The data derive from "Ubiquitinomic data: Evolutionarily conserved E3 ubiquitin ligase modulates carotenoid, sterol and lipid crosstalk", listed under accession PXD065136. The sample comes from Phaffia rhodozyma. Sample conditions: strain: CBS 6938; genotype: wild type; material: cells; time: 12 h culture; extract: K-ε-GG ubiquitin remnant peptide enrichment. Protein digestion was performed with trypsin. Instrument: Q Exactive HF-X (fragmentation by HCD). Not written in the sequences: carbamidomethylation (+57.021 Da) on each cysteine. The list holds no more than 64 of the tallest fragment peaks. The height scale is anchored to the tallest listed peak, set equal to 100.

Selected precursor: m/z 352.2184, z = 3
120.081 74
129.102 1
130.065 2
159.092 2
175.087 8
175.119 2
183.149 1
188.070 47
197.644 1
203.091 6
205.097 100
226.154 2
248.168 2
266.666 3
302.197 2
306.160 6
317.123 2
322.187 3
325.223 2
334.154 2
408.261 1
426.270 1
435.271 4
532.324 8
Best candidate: PKVPTPLFR
Match confidence: 90%
Close rivals: PKVTPPLFR, probability 5%
The peaks leave doubt about the order of one residue pair.
Chemical formula: C51H83N13O11 | Calculated monoisotopic mass: 1053.6335 Da | Intensity explained: 35% | Cleavages seen: 6 of 8 | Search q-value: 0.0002 | Protein: NADH-ubiquinone reductase complex 1 MLRQ subunit (A0A0F7SXT2) | Residues: 2-10 | Residues whose order the peaks leave open: P1-K2, P4-T5
Interpreted peaks, assuming the first: {"imm F": 120.08, "y4": 532.32, "y3": 435.27, "y4 2+": 266.67, "y2": 322.19, "y1": 175.12, "b2": 226.15, "b3": 325.22, "internal KVPT": 426.27}